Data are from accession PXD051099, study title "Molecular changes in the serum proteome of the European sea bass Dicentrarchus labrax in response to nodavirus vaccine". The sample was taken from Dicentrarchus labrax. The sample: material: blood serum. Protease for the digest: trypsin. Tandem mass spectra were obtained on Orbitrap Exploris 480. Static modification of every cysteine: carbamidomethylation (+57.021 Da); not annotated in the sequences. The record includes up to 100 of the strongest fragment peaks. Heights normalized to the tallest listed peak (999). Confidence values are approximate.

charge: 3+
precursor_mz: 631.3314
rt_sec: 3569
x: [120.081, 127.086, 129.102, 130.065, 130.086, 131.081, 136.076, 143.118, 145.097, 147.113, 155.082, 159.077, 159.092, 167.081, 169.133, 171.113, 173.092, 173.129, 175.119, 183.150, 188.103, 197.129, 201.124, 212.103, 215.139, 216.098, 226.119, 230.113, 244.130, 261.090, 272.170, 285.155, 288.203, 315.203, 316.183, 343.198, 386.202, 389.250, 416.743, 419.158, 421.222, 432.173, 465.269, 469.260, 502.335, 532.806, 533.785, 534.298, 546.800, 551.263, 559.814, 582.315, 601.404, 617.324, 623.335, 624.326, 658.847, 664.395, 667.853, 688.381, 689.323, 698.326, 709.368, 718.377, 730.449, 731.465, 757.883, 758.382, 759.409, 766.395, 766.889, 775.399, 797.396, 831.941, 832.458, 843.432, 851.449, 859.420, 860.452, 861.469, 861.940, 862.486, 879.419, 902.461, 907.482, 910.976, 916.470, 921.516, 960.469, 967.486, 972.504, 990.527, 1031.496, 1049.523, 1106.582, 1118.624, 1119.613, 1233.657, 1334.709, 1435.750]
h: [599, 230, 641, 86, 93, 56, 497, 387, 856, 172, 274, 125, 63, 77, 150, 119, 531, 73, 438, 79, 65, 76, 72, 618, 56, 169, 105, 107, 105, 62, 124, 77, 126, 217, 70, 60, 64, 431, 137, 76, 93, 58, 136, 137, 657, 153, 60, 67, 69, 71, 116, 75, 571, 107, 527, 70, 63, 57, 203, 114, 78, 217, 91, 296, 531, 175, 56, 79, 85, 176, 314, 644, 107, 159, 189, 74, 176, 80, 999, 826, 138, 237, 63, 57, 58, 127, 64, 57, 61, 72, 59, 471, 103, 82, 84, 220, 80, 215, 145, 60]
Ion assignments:
* 143.12 = int. GL-CO
* 145.10 = a2
* 155.08 = b2-H2O
* 171.11 = int. GL
* 173.09 = b2
* 175.12 = y1
* 188.10 = int. NT-CO
* 197.13 = int. LT-H2O
* 212.10 = b3-H2O
* 215.14 = int. LT
* 216.10 = int. NT
* 230.11 = b3
* 244.13 = int. DK
* 261.09 = int. EM
* 285.16 = int. GLN
* 288.20 = y2
* 315.20 = a4
* 343.20 = b4
* 386.20 = int. GLNT
* 389.25 = y3
* 432.17 = int. NTTD
* 502.34 = y4
* 559.81 = y9 2+
* 601.40 = y5
* 617.32 = y10 2+
* 658.85 = y11-H2O 2+
* 667.85 = y11 2+
* 709.37 = y12-H2O 2+
* 718.38 = y12 2+
* 730.45 = y6
* 766.40 = y13-H2O 2+
* 766.89 = y13-NH3 2+
* 775.40 = y13 2+
* 831.94 = y14 2+
* 851.45 = y15-H2O 2+
* 860.45 = y15 2+
* 902.46 = b9
* 990.53 = y8
* 1031.50 = b10
* 1118.62 = y9
* 1233.66 = y10
* 1334.71 = y11
* 1435.75 = y12
Sequence: TAGLNTTDKEMEVLTLR
Probability: 98%
PTMs: none; Molecular formula: C79H138N22O29S; Mass error: +0.2 ppm; Explained intensity: 58%; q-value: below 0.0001; Precursor neutral mass: 1890.972 Da; Residues whose order the peaks leave open: T1-A2